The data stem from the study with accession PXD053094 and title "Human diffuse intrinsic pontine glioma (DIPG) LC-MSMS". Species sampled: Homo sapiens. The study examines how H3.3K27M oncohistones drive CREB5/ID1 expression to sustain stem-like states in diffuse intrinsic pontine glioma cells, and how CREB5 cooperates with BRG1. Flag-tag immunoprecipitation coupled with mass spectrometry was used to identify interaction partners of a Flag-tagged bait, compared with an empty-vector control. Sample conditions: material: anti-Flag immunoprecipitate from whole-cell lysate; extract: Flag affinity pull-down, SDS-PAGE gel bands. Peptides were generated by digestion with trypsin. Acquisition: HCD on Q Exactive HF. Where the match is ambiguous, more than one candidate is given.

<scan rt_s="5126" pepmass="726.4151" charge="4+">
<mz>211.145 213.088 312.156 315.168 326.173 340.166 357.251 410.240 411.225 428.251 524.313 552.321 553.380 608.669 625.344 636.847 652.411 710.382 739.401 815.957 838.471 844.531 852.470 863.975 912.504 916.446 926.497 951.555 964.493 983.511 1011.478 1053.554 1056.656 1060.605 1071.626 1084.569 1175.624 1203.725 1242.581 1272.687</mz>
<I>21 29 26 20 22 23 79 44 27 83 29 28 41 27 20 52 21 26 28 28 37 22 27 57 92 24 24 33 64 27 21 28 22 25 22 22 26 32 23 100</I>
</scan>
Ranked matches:
1. GEKLPDVVLKPPPLFPDTDYKPVPLK (prob. 99%)
PTMs: none
Chemical formula: C139H220N30O37
Monoisotopic mass: 2901.6256 Da
Precursor mass error: +2.0 ppm
Intensity explained: 67%
Backbone bonds with an ion: 13 of 25
Source protein: DNA-directed RNA polymerase III subunit RPC7 (POLR3G, O15318)
Protein positions: 24-49
Species: Homo sapiens
Neutral mass: 2901.631 Da
Annotation:
int. LP 211.145
int. PD 213.088
b(6)-NH3++ 312.156
b(3)+ 315.168
int. LPD 326.173
y(3)+ 357.251
b(4)-H2O+ 410.240
b(4)-NH3+ 411.225
b(4)+ 428.251
int. PDVVL 524.313
int. PPPLF 552.321
y(16)+++ 608.669
y(11)++ 636.847
y(12)++ 710.382
b(7)+ 739.401
b(8)+ 838.471
y(7)+ 844.531
y(15)++ 863.975
y(16)++ 912.504
b(9)+ 951.555
y(9)+ 1060.605
y(10)+ 1175.624
y(11)+ 1272.687